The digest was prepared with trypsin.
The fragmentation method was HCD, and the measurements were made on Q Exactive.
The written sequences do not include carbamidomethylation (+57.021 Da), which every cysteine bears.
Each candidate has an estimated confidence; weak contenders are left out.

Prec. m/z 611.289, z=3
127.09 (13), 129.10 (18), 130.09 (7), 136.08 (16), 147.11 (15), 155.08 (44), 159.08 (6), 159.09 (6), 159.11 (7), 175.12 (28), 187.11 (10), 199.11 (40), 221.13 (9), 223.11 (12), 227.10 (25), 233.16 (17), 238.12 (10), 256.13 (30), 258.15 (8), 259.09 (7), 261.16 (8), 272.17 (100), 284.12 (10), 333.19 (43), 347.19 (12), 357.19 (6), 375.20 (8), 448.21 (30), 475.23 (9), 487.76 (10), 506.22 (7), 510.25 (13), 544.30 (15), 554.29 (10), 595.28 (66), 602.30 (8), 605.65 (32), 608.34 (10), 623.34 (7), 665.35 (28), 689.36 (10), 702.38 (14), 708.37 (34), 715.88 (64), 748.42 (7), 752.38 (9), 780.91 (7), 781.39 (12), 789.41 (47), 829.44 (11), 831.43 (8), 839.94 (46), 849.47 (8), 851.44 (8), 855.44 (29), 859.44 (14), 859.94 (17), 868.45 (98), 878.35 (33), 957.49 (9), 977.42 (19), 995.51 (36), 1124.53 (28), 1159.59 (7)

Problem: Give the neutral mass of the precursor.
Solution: Mass (neutral) 1830.845 Da, computed as (m/z − 1.00728) × 3.

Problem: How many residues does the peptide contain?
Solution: 15 amino acid residues.

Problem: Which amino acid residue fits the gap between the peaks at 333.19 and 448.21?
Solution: It works out to 115.02, which fits aspartate (D) (residue mass 115.03).

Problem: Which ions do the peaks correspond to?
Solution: {"175.12": "y1 +R", "333.19": "y3 +TG", "448.21": "y4 +D", "595.28": "y5 +F", "708.37": "y6 +L", "855.44": "y7 +F", "506.22": "b4", "878.35": "b7 +EQD", "977.42": "b8 +V", "227.10": "b2-NH3"}

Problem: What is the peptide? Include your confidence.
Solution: KDFDEQDVFLFDTGR 0.99

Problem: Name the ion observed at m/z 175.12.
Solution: What appears at m/z 175.12 is y1, namely the last residue (R), charge 1+.

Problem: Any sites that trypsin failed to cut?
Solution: The count is 1, after K1.